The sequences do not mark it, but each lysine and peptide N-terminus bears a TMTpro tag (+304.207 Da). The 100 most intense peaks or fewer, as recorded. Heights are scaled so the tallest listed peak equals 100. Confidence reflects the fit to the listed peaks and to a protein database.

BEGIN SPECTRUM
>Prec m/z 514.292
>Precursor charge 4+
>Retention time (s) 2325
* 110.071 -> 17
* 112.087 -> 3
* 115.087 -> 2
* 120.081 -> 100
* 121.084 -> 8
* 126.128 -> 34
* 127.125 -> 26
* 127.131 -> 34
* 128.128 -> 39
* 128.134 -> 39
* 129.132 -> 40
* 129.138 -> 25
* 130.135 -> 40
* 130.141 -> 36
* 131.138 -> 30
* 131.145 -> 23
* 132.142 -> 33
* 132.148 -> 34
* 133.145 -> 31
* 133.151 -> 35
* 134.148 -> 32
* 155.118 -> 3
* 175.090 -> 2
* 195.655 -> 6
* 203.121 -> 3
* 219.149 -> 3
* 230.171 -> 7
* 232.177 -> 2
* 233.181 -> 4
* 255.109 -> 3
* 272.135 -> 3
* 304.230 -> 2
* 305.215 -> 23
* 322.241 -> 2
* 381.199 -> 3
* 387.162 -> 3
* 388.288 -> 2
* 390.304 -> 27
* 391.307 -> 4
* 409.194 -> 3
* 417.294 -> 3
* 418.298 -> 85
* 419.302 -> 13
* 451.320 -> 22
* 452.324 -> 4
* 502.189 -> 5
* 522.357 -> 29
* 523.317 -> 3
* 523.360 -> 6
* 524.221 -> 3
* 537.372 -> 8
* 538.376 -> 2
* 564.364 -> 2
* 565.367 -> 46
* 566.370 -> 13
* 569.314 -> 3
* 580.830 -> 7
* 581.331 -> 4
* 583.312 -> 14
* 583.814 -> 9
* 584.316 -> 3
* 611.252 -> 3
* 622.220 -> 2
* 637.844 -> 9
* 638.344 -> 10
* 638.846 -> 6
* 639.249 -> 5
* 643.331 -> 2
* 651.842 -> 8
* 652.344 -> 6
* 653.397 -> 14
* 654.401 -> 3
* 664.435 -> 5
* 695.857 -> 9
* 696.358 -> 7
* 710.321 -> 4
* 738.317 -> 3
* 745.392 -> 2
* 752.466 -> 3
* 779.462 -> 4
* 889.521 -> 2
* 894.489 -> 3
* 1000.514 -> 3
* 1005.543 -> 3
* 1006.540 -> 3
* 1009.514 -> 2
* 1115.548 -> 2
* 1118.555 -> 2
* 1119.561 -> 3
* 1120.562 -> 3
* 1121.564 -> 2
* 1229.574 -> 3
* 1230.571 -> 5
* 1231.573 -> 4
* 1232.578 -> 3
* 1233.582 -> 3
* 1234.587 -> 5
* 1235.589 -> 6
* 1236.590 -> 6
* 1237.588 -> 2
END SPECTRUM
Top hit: IFVN[Deamidated]DDRHVMAK
Conf.: 99%
Calculated mass: 2053.1276 Da
Intensity explained: 89%
Bond coverage: 11 of 11
From protein: Interleukin enhancer-binding factor 3 (ILF3, Q12906)
Taxon: Homo sapiens
Stretches of unproven order: none
Marked peaks: H immonium = 110.071, R-17 immonium = 112.087, F immonium = 120.081, F immonium iso1 = 121.084, reporter = 126.128, reporter = 127.125, reporter = 127.131, reporter = 128.128, reporter = 128.134, reporter = 129.132, reporter = 129.138, reporter = 130.135, reporter = 130.141, reporter = 131.138, reporter = 131.145, reporter = 132.142, reporter = 132.148, reporter = 133.145, reporter = 133.151, reporter = 134.148, int(DR) = 272.135, tag ion = 305.215, int(DDR) = 387.162, a1 = 390.304, a1 iso1 = 391.307, int(DRH) = 409.194, b1 = 418.298, b1 iso1 = 419.302, y1 = 451.320, y1 iso1 = 452.324, int(N[Deamidated]DDR) = 502.189, y2 = 522.357, y6^2 = 523.317, y2 iso1 = 523.360, int(DDRH) = 524.221, a2 = 537.372, a2 iso1 = 538.376, b2 = 565.367, b2 iso1 = 566.370, y7^2 = 580.830, y7^2 iso1 = 581.331, b7^2 = 583.312, b7^2 iso1 = 583.814, b7^2 iso2 = 584.316, y8^2 = 638.344, y8^2 iso1 = 638.846, b8-17^2 = 643.331, b8^2 = 651.842, b8^2 iso1 = 652.344, y3 = 653.397, y3 iso1 = 654.401, b3 = 664.435, y9^2 = 695.857, y9^2 iso1 = 696.358, y10^2 = 745.392, y4 = 752.466, b4 = 779.462, y5 = 889.521, b5 = 894.489, b6 = 1009.514

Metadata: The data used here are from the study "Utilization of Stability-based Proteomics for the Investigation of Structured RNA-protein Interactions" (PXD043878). The sample was taken from Homo sapiens. Sample conditions: strain: LNCaP; material: nuclear lysate. Enzyme: trypsin. Mass spectrometer: Orbitrap Exploris 480. Fragmentation method: HCD.